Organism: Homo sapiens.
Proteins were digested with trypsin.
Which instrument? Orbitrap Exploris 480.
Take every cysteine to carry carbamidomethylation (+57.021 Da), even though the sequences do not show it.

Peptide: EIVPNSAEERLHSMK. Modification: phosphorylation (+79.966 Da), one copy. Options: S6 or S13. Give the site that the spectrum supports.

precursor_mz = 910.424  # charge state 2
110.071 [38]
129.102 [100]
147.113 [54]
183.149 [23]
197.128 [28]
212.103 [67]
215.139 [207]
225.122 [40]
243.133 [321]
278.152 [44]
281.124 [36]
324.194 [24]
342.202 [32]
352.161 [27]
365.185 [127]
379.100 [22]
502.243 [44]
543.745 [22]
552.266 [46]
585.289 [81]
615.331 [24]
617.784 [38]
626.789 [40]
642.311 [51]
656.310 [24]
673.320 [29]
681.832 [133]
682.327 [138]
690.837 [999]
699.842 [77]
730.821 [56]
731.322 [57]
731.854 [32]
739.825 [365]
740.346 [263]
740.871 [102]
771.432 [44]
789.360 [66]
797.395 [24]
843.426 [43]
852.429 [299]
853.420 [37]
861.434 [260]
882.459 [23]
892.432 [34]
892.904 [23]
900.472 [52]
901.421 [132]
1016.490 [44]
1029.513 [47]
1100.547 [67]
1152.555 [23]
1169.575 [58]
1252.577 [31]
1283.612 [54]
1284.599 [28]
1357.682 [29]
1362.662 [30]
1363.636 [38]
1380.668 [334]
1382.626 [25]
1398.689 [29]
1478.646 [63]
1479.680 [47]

The ion evidence from y3 at 365.185, y7 at 900.472 and y9 at 1100.547 matches a modified S6 and not a modification on S13. So it is S6: EIVPNS(ph)AEERLHSMK.

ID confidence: 0.99
What each peak is: y12-H3PO4²⁺ 690.84, y12²⁺ 739.83, y12-H3PO4 1380.67, b2 243.13, precursor-H3PO4²⁺ 861.43, a2 215.14, precursor-H2O²⁺ 901.42, y3 365.19, y1-H2O 129.10, y10-H3PO4²⁺ 585.29, y9 1100.55, PN internal 212.10, y13²⁺ 789.36, y12 1478.65, y10-H3PO4 1169.58, y12-H2O²⁺ iso1 731.32, y12-H2O²⁺ 730.82, y1 147.11, y11-H3PO4 1283.61, y7 900.47, y11-H3PO4²⁺ 642.31, y8 1029.51, y4 502.24, y2 278.15, y6 771.43, b2-H2O 225.12, imm. H 110.07, b3 342.20, b12-H3PO4 1357.68, VP internal 197.13, b3-H2O 324.19, y5 615.33, y7-H2O 882.46, PNS(ph) internal 379.10